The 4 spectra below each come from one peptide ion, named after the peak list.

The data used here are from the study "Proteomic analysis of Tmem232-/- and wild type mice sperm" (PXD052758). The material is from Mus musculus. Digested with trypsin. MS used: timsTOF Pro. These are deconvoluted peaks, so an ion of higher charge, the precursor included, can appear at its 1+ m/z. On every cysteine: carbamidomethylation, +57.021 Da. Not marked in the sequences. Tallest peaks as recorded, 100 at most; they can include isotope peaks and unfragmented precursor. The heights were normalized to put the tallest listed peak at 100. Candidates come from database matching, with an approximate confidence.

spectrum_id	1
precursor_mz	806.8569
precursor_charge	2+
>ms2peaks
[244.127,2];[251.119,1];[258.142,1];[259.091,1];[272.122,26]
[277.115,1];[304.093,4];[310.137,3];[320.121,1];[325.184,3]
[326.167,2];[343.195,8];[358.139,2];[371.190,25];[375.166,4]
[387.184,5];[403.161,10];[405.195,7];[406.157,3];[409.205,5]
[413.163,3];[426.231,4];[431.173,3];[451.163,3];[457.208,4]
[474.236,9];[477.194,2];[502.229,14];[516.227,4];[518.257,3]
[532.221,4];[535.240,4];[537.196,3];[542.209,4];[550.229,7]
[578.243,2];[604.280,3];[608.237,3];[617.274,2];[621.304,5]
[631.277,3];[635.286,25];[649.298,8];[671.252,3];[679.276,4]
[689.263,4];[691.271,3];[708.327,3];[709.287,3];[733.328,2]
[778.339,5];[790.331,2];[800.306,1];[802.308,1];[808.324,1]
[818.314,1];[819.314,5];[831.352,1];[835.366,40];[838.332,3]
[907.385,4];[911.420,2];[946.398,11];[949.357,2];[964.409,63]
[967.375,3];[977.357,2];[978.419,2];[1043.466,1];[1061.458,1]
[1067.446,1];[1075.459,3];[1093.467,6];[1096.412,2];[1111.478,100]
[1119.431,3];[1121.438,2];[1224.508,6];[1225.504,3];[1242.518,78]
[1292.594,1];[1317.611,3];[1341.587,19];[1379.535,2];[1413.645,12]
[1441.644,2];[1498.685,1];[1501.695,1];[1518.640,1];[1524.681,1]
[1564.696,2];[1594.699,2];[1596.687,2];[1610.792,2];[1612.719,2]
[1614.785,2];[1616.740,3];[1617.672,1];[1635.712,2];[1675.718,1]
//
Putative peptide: GDVVMFEEATEEEK
Posterior probability: 0.99
Peak labels:
244.127: a3+
258.142: y2-H2O+
259.091: internal-EE
272.122: b3+
277.115: internal-FE
343.195: a4+
371.190: b4+
387.184: y3-H2O+
405.195: y3+
406.157: internal-FEE
431.173: internal-EEAT
474.236: a5+
477.194: internal-FEEA
502.229: b5+
516.227: y4-H2O+
537.196: internal-MFEE
617.274: y5-H2O+
621.304: a6+
635.286: y5+
649.298: b6+
778.339: b7+
835.366: y7+
907.385: b8+
946.398: y8-H2O+
964.409: y8+
978.419: b9+
1061.458: b10-H2O+
1093.467: y9-H2O+
1111.478: y9+
1224.508: y10-H2O+
1225.504: y10-H2O+ iso1
1242.518: y10+
1341.587: y11+

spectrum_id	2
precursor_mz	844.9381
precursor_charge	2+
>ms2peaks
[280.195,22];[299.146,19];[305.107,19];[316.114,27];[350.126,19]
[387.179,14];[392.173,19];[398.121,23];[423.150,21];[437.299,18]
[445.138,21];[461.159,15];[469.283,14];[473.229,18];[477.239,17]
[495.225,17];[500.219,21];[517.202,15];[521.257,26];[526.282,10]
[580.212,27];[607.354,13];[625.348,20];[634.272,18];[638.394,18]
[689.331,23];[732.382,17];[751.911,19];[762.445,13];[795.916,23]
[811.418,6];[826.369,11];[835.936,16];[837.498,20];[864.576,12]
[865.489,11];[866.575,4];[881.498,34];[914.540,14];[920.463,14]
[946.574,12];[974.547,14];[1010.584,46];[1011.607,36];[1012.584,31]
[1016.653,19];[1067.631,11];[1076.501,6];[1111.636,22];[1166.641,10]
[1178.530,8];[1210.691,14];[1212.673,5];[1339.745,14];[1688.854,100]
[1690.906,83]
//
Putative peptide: GEYEVTPPKLEGELK
Posterior probability: 0.90
Peak labels:
461.159: b4-H2O+
751.911: y13++
835.936: prec-H2O++
1010.584: y9+
1111.636: y10+
1210.691: y11+
1339.745: y12+

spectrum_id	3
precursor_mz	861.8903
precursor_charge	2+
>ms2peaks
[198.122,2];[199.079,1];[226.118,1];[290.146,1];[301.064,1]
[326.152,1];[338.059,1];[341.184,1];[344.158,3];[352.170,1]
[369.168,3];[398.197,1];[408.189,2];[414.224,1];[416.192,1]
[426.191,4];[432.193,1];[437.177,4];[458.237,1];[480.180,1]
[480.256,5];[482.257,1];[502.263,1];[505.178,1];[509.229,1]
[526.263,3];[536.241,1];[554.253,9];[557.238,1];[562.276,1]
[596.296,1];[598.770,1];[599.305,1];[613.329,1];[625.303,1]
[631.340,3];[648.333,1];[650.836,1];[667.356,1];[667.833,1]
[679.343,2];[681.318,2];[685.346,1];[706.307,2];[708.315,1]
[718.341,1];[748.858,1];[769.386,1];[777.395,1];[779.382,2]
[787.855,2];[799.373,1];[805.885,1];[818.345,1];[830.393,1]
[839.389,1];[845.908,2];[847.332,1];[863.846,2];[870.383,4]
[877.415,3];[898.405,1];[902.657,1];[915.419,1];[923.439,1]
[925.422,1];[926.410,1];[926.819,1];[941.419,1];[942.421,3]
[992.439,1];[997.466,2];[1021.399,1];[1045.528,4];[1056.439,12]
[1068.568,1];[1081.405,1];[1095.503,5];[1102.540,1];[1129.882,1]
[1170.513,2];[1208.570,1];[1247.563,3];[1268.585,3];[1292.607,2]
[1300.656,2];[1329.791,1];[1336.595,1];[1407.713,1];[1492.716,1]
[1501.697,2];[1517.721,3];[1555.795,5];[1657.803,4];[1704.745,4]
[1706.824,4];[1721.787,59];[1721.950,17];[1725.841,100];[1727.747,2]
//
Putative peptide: (pyro)-QQSQVLDAM(ox)QDSFAR
Posterior probability: 0.90
Peak labels:
437.177: b4-H2O+
480.256: y4+
526.263: a5+
536.241: b5-H2O+
554.253: b5+
706.307: y6-NH3+
870.383: y7+
877.415: y8-CH4SO+
941.419: y8+
992.439: y9-CH4SO+
1056.439: y9+
1268.585: y11+

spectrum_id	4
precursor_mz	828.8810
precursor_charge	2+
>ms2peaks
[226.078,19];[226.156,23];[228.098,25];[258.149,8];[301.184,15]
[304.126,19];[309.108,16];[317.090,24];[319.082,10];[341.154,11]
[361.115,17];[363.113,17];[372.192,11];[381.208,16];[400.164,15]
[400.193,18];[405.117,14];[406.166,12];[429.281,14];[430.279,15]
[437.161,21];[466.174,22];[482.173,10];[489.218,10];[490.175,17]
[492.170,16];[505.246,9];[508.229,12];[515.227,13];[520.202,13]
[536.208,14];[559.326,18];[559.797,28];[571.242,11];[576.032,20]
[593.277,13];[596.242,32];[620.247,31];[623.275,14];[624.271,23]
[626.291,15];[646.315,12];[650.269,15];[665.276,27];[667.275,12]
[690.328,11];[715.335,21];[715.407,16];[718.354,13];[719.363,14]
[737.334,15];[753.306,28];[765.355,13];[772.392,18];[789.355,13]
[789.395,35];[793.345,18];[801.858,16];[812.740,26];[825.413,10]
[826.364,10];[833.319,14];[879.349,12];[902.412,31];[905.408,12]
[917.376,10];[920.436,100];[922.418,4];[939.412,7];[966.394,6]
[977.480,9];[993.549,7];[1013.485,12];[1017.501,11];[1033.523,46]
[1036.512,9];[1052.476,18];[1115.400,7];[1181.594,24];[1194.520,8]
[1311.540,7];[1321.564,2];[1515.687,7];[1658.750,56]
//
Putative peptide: AASSCFLMACEKPGK
Posterior probability: 0.90
Peak labels:
301.184: y3+
429.281: y4+
718.354: y6+
737.334: b7+
789.395: y7+
902.412: y8-H2O+
920.436: y8+
939.412: b9+
1033.523: y9+